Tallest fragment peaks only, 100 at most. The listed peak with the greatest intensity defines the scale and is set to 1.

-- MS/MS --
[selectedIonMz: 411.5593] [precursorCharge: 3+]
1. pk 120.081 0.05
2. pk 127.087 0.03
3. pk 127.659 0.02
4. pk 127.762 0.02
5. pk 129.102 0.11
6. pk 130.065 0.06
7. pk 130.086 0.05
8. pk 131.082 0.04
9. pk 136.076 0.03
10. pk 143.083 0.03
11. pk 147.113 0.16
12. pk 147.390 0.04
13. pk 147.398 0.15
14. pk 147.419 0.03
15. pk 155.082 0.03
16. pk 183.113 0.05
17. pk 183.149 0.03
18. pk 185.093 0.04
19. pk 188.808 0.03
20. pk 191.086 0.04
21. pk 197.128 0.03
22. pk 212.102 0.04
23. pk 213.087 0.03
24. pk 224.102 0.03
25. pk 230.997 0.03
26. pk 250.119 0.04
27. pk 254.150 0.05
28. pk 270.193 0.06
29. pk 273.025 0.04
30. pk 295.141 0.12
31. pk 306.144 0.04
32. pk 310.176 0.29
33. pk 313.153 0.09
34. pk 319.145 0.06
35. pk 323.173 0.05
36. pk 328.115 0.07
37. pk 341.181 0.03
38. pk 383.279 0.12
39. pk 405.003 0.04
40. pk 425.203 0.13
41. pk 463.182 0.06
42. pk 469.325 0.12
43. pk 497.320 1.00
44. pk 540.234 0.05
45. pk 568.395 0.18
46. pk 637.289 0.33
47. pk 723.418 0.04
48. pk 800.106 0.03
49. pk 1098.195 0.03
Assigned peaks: {"147.113": "y1 +K", "310.176": "y2 +Y", "425.203": "y3 +N[+0.9840]", "540.234": "y4 +D", "637.289": "y5 +P", "319.145": "y5(2+)", "270.193": "b2 +RL", "383.279": "b3 +L", "497.320": "b4 +N", "129.102": "y1-H2O", "130.086": "y1-NH3", "127.087": "b2-NH3(2+)", "469.325": "a4", "185.093": "int PD-CO", "197.128": "int VP", "213.087": "int PD", "328.115": "int PDN[+0.9840]", "136.076": "imm Y"}
Putative peptide: RLLNVPDN[+0.9840]YK
Probability correct: 99%
Chemical formula: C55H89N15O17 | Precursor mass error: -0.0 ppm | Bonds covered: 8 of 9 | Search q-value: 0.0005 | Protein's organism: Trichoplusia ni | Neutral mass: 1231.656 Da

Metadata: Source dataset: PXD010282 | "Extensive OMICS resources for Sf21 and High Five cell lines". Organisms in this study: Spodoptera frugiperda and Trichoplusia ni. Sample details: strain: High Five; material: cells; extract: tryptic peptides, high pH reversed-phase prefractionated; method: MaxQuant Andromeda peak list, HCD FTMS. For digestion, trypsin was used. These are deconvoluted peaks, so an ion of higher charge, the precursor included, can appear at its 1+ m/z.